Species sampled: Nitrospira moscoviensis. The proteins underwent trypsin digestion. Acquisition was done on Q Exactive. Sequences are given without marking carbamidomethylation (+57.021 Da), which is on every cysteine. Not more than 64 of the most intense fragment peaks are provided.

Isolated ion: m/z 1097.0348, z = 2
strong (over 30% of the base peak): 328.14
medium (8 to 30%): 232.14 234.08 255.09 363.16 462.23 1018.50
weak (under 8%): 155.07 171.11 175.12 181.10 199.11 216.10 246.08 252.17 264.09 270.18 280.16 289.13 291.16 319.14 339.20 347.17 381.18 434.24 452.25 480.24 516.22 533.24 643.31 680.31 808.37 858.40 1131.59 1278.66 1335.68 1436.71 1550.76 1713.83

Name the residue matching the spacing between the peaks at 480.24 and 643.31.
The spacing comes out at 163.07. That corresponds to tyrosine (Y), residue mass 163.06.

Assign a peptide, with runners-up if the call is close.
(pyro)-QAPTVYNTGFLPLQFWDGR - confident, 99%

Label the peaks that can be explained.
[(1018.50, "y_8"), (232.14, "y_2"), (363.16, "b_4-H2O"), (462.23, "b_5-H2O"), (480.24, "b_5"), (381.18, "b_4"), (1131.59, "y_9"), (1335.68, "y_11"), (1550.76, "y_13"), (1713.83, "y_14"), (680.31, "y_5"), (452.25, "a_5"), (1436.71, "y_12"), (533.24, "y_4"), (339.20, "PLQ internal"), (347.17, "y_3"), (175.12, "y_1"), (643.31, "b_6"), (1278.66, "y_10"), (808.37, "y_6"), (858.40, "b_8"), (516.22, "y_4-NH3")]

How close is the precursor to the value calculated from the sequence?
From the calculated m/z, 1097.0418, an error of -6.4 ppm follows.